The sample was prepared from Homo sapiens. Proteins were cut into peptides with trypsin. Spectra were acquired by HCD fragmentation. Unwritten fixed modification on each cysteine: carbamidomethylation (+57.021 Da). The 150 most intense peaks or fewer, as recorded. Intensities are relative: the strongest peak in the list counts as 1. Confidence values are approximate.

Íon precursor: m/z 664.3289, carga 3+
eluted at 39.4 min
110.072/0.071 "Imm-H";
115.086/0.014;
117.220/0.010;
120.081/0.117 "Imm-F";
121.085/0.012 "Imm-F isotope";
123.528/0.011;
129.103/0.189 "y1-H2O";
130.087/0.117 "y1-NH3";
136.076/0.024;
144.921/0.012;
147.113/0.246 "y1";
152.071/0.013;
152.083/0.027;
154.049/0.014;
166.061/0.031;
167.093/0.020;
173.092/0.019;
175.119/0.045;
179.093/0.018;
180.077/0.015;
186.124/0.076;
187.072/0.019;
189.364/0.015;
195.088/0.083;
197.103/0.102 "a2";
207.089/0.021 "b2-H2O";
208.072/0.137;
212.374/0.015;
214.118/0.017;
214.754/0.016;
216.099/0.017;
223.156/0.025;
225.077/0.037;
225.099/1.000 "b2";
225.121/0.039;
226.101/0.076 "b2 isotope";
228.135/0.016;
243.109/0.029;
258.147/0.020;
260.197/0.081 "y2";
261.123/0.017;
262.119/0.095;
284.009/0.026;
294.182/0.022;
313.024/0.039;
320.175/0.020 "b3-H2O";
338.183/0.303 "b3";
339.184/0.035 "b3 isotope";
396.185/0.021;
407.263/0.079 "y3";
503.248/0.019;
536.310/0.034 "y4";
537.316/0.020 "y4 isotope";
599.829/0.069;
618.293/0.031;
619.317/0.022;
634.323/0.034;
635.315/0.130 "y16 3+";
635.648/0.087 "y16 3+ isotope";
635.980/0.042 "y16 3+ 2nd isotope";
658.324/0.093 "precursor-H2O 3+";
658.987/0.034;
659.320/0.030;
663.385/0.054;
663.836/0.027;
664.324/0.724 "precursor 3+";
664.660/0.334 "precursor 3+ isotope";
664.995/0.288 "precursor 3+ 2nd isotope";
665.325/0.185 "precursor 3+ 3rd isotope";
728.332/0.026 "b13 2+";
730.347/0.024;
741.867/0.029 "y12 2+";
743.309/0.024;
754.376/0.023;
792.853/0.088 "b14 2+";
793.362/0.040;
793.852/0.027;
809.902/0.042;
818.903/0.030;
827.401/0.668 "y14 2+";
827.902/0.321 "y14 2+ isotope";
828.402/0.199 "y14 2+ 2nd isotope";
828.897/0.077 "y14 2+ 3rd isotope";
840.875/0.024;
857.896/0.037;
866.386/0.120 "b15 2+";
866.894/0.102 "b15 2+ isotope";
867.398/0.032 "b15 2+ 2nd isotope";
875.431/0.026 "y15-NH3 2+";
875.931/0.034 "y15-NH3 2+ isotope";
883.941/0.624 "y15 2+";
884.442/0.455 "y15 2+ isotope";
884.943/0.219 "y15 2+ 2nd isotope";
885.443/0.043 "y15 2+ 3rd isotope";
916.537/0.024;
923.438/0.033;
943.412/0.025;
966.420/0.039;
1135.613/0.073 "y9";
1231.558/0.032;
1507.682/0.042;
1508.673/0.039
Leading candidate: SHIGNSEMSLQRDEFIK
P(correct): 0.99
Mass error: +3.5 ppm | Cleavages seen: 9 of 16 | Organism: Homo sapiens | Neutral mass: 1989.965 Da